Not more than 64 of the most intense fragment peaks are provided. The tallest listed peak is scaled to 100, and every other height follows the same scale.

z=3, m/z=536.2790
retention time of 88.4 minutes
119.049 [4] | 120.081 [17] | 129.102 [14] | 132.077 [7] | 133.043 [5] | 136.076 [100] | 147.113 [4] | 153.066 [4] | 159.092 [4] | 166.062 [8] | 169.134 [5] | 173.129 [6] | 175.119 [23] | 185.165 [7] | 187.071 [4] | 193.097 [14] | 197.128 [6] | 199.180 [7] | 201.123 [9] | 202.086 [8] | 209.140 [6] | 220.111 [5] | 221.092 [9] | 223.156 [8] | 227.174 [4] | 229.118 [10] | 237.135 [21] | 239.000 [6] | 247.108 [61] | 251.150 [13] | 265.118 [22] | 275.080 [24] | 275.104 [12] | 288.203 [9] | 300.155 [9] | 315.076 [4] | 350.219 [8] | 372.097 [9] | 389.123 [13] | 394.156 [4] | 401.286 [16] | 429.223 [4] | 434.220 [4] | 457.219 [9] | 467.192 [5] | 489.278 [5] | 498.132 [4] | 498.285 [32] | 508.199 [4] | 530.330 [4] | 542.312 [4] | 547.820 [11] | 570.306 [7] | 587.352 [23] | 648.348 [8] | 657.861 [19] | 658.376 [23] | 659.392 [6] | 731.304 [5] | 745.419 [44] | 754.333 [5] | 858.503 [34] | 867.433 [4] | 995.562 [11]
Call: EYGYVHLSAGELLR
Certainty: high
Alternative assignments: none found
Modifications: none | Calculated mass: 1605.8151 Da | Mass error: +0.0 ppm | Matched intensity: 61% | Backbone bonds with an ion: 10 of 13 | Residues whose order the peaks leave open: E1-Y2, G3-Y4, S8-A9
Explained peaks:
* 136.076 = immonium Y
* 173.129 = int(LS-CO)
* 175.119 = y1
* 187.071 = int(GE)
* 193.097 = int(YG-CO)
* 199.180 = int(LL-CO)
* 201.123 = int(LS)
* 209.140 = int(VH-CO)
* 221.092 = int(YG)
* 223.156 = int(HL-CO)
* 227.174 = int(LL)
* 237.135 = int(VH)
* 251.150 = int(HL)
* 265.118 = a2
* 275.104 = b2-H2O
* 288.203 = y2
* 300.155 = int(GEL)
* 350.219 = int(VHL)
* 401.286 = y3
* 457.219 = int(GYVH)
* 489.278 = y9-H2O++
* 498.285 = y9++
* 530.330 = y4
* 547.820 = y10++
* 587.352 = y5
* 657.861 = y12++
* 745.419 = y7
* 858.503 = y8
* 995.562 = y9

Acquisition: Organism(s): Nematostella vectensis. Digestion protease: trypsin. The fragmentation method was HCD, and the measurements were made on Q Exactive.